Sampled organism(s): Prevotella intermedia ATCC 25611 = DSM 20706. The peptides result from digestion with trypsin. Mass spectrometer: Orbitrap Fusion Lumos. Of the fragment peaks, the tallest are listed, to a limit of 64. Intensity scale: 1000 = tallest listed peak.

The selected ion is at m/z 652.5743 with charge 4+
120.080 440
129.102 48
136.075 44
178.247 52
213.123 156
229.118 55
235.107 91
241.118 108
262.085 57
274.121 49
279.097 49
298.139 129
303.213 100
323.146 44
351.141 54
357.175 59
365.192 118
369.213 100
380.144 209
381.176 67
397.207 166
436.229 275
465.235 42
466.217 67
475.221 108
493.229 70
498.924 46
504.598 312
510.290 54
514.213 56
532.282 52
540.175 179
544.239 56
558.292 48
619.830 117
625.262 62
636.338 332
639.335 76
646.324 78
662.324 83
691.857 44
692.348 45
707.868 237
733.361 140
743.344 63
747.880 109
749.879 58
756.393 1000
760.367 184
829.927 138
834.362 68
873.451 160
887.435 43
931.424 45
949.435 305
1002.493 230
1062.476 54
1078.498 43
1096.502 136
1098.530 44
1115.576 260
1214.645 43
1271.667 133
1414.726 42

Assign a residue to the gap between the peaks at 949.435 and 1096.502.
Subtraction gives 147.067, which matches the residue mass of phenylalanine (F) (147.068).

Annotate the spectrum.
303.213 y2
532.282 y4
646.324 y5
760.367 y6
873.451 y7
1002.493 y8
1115.576 y9
558.292 y9^2+
1414.726 y12
707.868 y12^2+
756.393 y13^2+
504.598 y13^3+
829.927 y14^2+
887.435 y15^2+
365.192 b3
436.229 b4
662.324 b6
733.361 b7
949.435 b9
475.221 b9^2+
1096.502 b10
129.102 y1-H2O
743.344 y6-NH3
747.880 y13-NH3^2+
931.424 b9-H2O
466.217 b9-H2O^2+
1078.498 b10-H2O
298.139 int(APE)
323.146 int(NHA)
357.175 int(ELN)
397.207 int(PEGI)
510.290 int(PEGII)
514.213 int(PEATD)
639.335 int(PEGIIE)
120.080 Imm-F

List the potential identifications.
LNHAPEATDFPEGIIELNNNDRK
Reliability: secure
Other contenders: nothing close